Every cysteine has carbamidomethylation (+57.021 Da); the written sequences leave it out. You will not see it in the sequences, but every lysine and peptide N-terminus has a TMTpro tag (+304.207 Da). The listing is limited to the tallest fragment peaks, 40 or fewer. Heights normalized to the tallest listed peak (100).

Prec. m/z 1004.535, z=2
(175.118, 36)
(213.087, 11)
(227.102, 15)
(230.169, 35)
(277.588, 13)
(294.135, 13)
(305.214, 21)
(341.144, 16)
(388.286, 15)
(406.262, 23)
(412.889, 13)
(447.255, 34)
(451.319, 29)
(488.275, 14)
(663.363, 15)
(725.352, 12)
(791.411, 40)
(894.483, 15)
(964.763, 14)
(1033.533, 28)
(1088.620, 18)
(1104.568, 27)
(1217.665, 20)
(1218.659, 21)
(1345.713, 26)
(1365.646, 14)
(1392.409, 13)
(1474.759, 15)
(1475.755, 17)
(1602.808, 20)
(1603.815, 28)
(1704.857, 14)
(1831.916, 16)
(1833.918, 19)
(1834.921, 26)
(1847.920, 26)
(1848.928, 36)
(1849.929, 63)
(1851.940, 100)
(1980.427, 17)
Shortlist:
1) TQEQLALEMAELTAR, 99%
Modifications: only the fixed ones | Molecular formula: C79[13C]7H147N21[15N]2O29S | Explained intensity: 37% | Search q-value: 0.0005 | Protein match: Moesin (MSN, P26038) | Location: 413-427 | Species: Homo sapiens
Fragment matches:
(175.118, 36) (y1)
(213.087, 11) (?)
(227.102, 15) (?)
(230.169, 35) (?)
(277.588, 13) (?)
(294.135, 13) (?)
(305.214, 21) (tag ion)
(341.144, 16) (?)
(388.286, 15) (?)
(406.262, 23) (b1)
(412.889, 13) (?)
(447.255, 34) (?)
(451.319, 29) (?)
(488.275, 14) (?)
(663.363, 15) (b3)
(725.352, 12) (?)
(791.411, 40) (b4)
(894.483, 15) (?)
(964.763, 14) (?)
(1033.533, 28) (y9)
(1088.620, 18) (b7)
(1104.568, 27) (y10)
(1217.665, 20) (b8)
(1218.659, 21) (b8 isotope)
(1345.713, 26) (y12)
(1365.646, 14) (?)
(1392.409, 13) (?)
(1474.759, 15) (y13)
(1475.755, 17) (y13 isotope)
(1602.808, 20) (y14)
(1603.815, 28) (y14 isotope)
(1704.857, 14) (?)
(1831.916, 16) (?)
(1833.918, 19) (?)
(1834.921, 26) (?)
(1847.920, 26) (?)
(1848.928, 36) (?)
(1849.929, 63) (?)
(1851.940, 100) (?)
(1980.427, 17) (?)

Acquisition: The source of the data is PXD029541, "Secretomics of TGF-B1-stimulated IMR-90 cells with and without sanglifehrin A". Organism: Homo sapiens. The study asks whether the natural product sanglifehrin A, which targets the collagen chaperone cyclophilin B, reduces collagen secretion by activated myofibroblasts. The secreted proteins of TGF-beta1-stimulated IMR-90 lung fibroblasts, with and without sanglifehrin A, were profiled by TMT-labelled quantitative proteomics. Each run holds a fraction of one multiplexed pool. Sample details: strain: IMR-90; material: lung fibroblast culture supernatant (secretome); method: TMT multiplexed, Orbitrap Fusion Lumos; extract: tryptic peptides. enzyme=trypsin.